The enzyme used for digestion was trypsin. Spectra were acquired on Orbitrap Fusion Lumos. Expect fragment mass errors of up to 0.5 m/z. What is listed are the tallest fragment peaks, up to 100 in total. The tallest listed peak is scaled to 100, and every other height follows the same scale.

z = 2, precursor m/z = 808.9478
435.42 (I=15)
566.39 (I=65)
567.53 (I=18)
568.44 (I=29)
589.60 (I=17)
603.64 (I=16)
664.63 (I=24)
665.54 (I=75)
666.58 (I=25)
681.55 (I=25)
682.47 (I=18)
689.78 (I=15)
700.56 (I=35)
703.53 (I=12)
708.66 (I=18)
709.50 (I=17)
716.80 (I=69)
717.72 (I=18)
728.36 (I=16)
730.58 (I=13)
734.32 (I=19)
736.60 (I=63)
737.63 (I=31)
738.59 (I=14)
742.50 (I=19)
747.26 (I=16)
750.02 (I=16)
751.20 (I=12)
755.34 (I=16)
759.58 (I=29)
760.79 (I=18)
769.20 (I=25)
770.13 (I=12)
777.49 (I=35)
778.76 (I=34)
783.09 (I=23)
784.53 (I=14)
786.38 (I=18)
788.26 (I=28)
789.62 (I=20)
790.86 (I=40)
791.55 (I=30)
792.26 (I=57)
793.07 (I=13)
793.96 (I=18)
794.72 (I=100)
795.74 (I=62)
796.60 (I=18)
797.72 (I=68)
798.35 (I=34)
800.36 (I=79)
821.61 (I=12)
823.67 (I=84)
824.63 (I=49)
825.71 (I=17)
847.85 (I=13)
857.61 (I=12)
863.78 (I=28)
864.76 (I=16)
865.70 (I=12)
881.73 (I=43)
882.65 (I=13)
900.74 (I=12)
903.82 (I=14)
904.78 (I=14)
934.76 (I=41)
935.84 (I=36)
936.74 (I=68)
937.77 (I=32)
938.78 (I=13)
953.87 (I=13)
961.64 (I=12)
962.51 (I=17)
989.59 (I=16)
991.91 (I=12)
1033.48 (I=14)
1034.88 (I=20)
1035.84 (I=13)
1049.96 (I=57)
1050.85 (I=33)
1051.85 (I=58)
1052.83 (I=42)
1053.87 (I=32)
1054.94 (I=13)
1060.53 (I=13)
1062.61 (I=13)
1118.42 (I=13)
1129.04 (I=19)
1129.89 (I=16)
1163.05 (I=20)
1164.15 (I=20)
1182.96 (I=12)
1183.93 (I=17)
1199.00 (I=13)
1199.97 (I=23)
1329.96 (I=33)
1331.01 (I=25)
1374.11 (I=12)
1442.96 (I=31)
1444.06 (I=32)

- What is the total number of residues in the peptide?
  It contains 15 residues.

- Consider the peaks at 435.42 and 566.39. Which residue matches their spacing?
  Peak-to-peak difference 130.97; matches methionine (M), residue mass 131.04.

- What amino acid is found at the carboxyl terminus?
  Arginine, symbol R.

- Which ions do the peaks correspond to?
  794.72	b8
823.67	y7
800.36	parent-18^2
665.54	y5
716.80	y13^2
936.74	y8
566.39	y4
736.60	y6
795.74	b8+i
1051.85	b11
1049.96	y9
824.63	y7+i
881.73	b9
1052.83	b11+i
934.76	b10-18
1329.96	b13
1050.85	y9+i
937.77	y8+i
1444.06	b14+i
1442.96	b14
737.63	y6+i
568.44	b6
863.78	b9-18
666.58	y5+i
681.55	b7
1331.01	b13+i
664.63	b7-17
567.53	y4+i
864.76	b9-18+i
435.42	y3
882.65	b9+i
1182.96	b12

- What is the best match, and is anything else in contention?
  1. ANPTALLLSAVMM[+15.9949]LR (high)
2. ANPTALLLSAVM[+15.9949]MLR (very low)

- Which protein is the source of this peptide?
  Isopropylmalate dehydrogenase-like domain-containing protein (SELMODRAFT_160113, D8T1A5), residues 308 to 322 (shared; other genes: 1).

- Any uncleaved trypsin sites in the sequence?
  Missed sites: 0.